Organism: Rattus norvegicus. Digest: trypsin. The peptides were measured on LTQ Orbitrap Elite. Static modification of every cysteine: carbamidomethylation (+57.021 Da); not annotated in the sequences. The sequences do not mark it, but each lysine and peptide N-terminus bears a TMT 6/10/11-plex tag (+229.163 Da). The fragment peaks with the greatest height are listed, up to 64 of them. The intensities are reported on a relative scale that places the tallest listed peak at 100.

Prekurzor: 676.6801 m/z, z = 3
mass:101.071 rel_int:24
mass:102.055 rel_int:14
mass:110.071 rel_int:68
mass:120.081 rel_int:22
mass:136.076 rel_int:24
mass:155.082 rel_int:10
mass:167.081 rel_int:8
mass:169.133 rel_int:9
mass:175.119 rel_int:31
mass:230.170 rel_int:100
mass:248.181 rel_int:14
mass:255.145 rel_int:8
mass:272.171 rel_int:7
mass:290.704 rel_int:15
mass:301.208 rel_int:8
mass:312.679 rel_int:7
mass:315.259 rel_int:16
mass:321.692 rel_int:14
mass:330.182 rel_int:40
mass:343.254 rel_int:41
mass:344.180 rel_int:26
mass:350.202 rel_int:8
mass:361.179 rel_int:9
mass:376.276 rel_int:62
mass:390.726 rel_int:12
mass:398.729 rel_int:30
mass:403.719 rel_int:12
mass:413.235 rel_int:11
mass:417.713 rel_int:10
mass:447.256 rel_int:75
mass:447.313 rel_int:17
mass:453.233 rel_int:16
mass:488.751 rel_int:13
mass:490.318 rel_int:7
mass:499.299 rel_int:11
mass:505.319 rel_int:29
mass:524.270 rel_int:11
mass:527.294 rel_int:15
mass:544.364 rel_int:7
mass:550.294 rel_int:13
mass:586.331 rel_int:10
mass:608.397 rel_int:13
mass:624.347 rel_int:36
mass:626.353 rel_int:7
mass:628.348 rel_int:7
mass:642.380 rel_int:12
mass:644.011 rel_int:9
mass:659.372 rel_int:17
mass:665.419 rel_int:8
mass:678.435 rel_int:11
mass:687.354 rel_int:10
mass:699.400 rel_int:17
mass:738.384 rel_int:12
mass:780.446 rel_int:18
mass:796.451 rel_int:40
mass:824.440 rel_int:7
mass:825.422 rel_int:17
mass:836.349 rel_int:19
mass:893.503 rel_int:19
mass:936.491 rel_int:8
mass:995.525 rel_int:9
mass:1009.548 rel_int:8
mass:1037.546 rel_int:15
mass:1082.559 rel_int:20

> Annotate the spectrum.
y1 +K at 376.28 | y2 +E at 505.32 | y3 +H at 642.38 | y3++ at 321.69 | y4 +G at 699.40 | y4++ at 350.20 | y5 +P at 796.45 | y5++ at 398.73 | y6 +P at 893.50 | y6++ at 447.26 | b1 +L at 343.25 | b4-H3PO4 at 608.40 | b5-H3PO4 at 665.42 | b6-H3PO4 at 780.45 | b8-H3PO4 at 1037.55 | a1 at 315.26 | PG internal at 155.08 | imm(Q) at 101.07 | imm(E) at 102.06 | imm(H) at 110.07 | tag ion at 230.17

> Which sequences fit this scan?
* LPS[Phospho]VGDQEPPGHEK: 0.99

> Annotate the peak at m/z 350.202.
The identity of the m/z 350.202 peak is y4++: the last 4 residues (GHEK), charge 2+.

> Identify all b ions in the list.
b1.